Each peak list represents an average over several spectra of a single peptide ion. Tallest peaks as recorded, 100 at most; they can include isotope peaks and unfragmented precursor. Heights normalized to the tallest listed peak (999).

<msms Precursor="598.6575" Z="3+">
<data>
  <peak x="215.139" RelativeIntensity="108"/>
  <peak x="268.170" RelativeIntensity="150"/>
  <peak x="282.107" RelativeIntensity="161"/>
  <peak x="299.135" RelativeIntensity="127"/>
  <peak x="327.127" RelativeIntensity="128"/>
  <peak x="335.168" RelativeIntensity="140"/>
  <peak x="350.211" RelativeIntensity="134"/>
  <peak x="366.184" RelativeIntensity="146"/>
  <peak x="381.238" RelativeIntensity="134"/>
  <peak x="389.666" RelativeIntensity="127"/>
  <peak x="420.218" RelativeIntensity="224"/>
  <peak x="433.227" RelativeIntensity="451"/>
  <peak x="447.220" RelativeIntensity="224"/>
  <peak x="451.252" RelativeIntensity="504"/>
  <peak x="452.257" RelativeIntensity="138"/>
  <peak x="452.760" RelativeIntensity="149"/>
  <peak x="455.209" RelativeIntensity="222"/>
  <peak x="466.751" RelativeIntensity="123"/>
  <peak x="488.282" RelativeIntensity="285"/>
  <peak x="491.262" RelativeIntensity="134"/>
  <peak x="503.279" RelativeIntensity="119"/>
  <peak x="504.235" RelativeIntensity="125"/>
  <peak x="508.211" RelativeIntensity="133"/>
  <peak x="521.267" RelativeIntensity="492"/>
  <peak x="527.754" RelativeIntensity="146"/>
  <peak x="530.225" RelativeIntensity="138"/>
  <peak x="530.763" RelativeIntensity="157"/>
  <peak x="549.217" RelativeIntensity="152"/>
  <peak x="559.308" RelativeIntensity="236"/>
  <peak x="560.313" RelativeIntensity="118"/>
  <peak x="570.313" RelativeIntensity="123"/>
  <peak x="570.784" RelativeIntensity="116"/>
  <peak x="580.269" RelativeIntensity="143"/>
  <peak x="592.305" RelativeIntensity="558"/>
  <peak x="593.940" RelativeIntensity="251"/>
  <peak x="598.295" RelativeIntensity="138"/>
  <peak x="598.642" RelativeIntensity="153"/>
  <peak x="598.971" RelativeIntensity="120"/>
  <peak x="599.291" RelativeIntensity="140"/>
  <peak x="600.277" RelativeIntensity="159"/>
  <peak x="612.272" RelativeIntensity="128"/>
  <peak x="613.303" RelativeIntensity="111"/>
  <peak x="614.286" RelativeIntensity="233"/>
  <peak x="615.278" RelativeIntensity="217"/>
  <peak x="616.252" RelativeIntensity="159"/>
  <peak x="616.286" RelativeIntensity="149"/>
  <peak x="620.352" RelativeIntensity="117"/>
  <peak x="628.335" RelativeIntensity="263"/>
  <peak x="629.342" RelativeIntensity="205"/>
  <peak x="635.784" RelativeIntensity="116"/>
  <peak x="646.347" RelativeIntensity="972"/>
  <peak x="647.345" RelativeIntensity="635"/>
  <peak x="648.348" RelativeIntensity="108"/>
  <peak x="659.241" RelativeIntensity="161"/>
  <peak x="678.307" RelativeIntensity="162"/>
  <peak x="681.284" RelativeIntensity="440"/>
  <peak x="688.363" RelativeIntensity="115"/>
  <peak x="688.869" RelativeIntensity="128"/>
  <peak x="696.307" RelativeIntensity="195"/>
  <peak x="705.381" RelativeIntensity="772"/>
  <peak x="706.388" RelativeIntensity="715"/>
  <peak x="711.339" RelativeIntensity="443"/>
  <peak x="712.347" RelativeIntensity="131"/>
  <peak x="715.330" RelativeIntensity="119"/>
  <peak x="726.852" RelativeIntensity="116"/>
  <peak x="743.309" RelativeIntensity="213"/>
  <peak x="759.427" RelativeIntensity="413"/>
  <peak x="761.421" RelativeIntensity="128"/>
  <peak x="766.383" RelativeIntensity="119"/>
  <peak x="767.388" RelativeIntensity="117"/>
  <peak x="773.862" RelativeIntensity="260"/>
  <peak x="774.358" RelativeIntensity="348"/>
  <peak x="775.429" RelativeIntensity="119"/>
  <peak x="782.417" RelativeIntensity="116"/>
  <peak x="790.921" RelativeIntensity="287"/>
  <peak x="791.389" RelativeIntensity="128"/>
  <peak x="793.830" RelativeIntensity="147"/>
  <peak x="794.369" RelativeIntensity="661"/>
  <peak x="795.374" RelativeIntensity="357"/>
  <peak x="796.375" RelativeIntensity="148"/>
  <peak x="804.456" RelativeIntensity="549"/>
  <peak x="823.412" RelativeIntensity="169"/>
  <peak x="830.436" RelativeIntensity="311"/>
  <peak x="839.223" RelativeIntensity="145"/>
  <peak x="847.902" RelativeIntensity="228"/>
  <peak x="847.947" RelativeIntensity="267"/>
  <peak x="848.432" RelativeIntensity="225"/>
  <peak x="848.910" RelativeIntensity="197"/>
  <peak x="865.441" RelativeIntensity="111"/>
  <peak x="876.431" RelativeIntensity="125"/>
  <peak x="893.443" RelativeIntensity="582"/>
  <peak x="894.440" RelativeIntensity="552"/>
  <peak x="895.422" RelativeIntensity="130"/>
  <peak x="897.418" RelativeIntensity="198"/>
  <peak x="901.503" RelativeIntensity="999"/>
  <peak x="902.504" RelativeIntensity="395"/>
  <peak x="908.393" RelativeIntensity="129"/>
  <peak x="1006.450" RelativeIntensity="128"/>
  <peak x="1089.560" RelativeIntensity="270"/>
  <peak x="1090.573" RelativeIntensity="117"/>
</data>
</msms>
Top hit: VNN[Deamidated]QSHLVPVLATC[Carbamidomethyl]IK - 0.55; VN[Deamidated]NQSHLVPVLATC[Carbamidomethyl]IK - 0.20; VNNQ[Deamidated]SHLVPVLATC[Carbamidomethyl]IK - 0.20
Too few site-determining ions to place the modification firmly.
Peak identities (first sequence): 350.211 internal HLV, 420.218 y3, 447.220 b8++, 451.252 y8++, 504.235 y4-NH3, 521.267 y4, 592.305 y5, 598.642 prec+++, 598.971 prec+++ iso1, 628.335 b12-H2O++, 681.284 b6, 688.363 y6-NH3, 705.381 y6, 706.388 y6 iso1, 766.383 a7, 767.388 a7 iso1, 782.417 y14-NH3++, 790.921 y14++, 794.369 b7, 795.374 b7 iso1, 796.375 b7 iso2, 804.456 y7, 847.947 y15++, 865.441 a8, 876.431 b8-NH3, 893.443 b8, 894.440 b8 iso1, 901.503 y8, 902.504 y8 iso1, 1089.560 b10, 1090.573 b10 iso1

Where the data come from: This one is from Zea mays. Fragmentation used: CID.